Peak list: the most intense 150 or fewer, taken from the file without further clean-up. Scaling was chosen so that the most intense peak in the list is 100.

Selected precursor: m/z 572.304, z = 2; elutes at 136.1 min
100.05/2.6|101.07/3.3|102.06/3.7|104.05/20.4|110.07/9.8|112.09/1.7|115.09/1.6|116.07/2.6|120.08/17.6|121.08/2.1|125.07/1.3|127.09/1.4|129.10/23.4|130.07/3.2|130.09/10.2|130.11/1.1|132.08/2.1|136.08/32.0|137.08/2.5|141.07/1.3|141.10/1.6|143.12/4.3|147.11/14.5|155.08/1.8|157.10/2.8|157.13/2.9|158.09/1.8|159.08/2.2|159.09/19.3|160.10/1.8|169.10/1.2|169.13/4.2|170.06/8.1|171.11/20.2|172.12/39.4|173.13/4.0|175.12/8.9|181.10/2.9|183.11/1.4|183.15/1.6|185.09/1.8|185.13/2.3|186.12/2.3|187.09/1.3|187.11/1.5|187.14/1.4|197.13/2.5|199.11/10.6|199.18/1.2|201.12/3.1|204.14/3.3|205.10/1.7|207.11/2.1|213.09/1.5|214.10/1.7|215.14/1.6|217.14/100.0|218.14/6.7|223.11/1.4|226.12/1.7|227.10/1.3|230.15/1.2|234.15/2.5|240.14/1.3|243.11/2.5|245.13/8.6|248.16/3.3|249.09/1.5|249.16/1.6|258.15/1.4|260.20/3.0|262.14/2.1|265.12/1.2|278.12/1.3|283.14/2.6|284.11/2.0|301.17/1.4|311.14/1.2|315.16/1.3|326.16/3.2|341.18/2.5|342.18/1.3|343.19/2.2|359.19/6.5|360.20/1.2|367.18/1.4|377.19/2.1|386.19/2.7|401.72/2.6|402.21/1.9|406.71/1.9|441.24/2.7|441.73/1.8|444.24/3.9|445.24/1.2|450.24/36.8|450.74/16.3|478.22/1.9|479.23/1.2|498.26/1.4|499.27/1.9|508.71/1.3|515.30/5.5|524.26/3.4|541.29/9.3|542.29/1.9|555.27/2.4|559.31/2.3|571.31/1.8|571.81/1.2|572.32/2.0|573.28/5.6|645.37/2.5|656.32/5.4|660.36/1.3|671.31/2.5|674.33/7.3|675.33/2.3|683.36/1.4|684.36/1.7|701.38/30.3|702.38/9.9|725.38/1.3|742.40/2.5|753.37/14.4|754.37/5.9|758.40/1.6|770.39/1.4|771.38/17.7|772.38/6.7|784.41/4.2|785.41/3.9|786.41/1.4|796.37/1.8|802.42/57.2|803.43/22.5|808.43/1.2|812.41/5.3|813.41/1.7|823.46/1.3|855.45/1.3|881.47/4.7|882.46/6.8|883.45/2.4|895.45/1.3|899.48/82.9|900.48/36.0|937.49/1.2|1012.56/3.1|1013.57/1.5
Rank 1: MLPTWRPDK
Confidence in the match: near certain
Matched intensity: 64%
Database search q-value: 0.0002
Residues whose order the peaks leave open: none
Identified fragments: 104.05 = imm. M; 112.09 = imm. R-NH3; 129.10 = y_1-H2O; 130.09 = y_1-NH3; 130.11 = y_1-H2O M+1; 147.11 = y_1; 159.09 = imm. W; 160.10 = imm. W M+1; 171.11 = int PT-CO; 181.10 = int PT-H2O; 185.09 = int PD-CO; 199.11 = int PT; 213.09 = int PD; 217.14 = a_2; 218.14 = a_2 M+1; 245.13 = b_2; 262.14 = y_2; 341.18 = y_3-H2O; 342.18 = b_3; 343.19 = int WR; 359.19 = y_3; 360.20 = y_3 M+1; 401.72 = y_6^2; 402.21 = y_6^2 M+1; 441.24 = y_7-H2O^2; 444.24 = int TWR; 445.24 = int TWR M+1; 450.24 = y_7^2; 450.74 = y_7^2 M+1; 515.30 = y_4; 541.29 = int PTWR; 542.29 = int PTWR M+1; 555.27 = int WRPD; 683.36 = y_5-H2O; 701.38 = y_5; 702.38 = y_5 M+1; 753.37 = int PTWRPD; 754.37 = int PTWRPD M+1; 784.41 = y_6-H2O; 802.42 = y_6; 803.43 = y_6 M+1; 881.47 = y_7-H2O; 899.48 = y_7; 900.48 = y_7 M+1; 1012.56 = y_8; 1013.57 = y_8 M+1

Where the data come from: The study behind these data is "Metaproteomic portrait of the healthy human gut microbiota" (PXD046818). Re-analysis of ten public label-free fecal metaproteomics datasets from healthy adults across several countries, aiming to define core and variable gut microbial functions and taxon contributions to metabolic pathways. Results are rank-based or averaged across datasets because preparation and analytical methods differ. Conditions of this sample: organism: human gut metagenome; material: feces; clinical group: healthy. Proteolytic enzyme: trypsin. Note that the data were acquired on orbitrap with HCD fragmentation.